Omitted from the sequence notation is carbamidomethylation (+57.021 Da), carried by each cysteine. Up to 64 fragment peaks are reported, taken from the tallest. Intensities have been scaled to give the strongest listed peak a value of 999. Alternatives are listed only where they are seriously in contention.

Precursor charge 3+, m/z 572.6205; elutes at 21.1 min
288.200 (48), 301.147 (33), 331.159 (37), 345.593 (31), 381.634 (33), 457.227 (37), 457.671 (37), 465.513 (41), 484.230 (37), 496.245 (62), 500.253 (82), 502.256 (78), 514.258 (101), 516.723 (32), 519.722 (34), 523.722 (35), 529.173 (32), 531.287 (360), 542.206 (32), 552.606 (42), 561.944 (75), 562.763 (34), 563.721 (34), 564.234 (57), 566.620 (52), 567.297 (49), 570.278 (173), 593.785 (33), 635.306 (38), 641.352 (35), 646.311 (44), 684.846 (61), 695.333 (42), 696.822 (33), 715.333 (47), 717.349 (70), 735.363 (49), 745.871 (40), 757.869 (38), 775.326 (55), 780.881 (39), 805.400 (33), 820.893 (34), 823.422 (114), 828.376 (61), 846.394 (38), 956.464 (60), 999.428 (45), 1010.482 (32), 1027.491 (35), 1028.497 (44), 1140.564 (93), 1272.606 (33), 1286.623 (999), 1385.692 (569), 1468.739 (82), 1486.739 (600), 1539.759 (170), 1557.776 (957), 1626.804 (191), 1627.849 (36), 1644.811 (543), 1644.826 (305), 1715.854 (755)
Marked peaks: y2 +IR = 288.200; y4 +NE = 531.287; y5 +D = 646.311; y6 +A = 717.349; y7 +E = 846.394; y9^2+ +HR = 570.278; y10 +F = 1286.623; y11 +V = 1385.692; y12 +T = 1486.739; y13 +A = 1557.776; y14 +S = 1644.811; b4 = 331.159; b9^2+ = 500.253; y4-17 = 514.258; y7-18 = 828.376; y10-17^2+ = 635.306; y12-18 = 1468.739; y12-17^2+ = 735.363; y13-18 = 1539.759; y14-18 = 1626.804; prec-18^3+ = 566.620; prec = 1715.854
Sequence: ASATVFHREADNEIR (very strong)
Error: +0.6 ppm; Matched intensity: 74%; Bond coverage: 11 of 14; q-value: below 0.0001; Measured neutral mass: 1714.840 Da

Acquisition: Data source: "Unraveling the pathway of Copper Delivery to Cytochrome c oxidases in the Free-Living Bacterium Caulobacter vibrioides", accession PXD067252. This one is from Caulobacter vibrioides NA1000. The study examines how Caulobacter vibrioides delivers copper to its aa3-type and cbb3-type cytochrome c oxidases, including the roles of the FixI ATPase, the PccA chaperone, CtaG and the outer membrane receptor TccA. Label-free proteomics compared whole-cell proteomes of wild type and Cu-trafficking or oxidase mutants, and of cells grown aerobically or microaerobically in PYE medium. Recorded for this sample: strain: NA1000; material: whole cells. Enzyme used for proteolysis: trypsin. Data were collected on timsTOF Pro.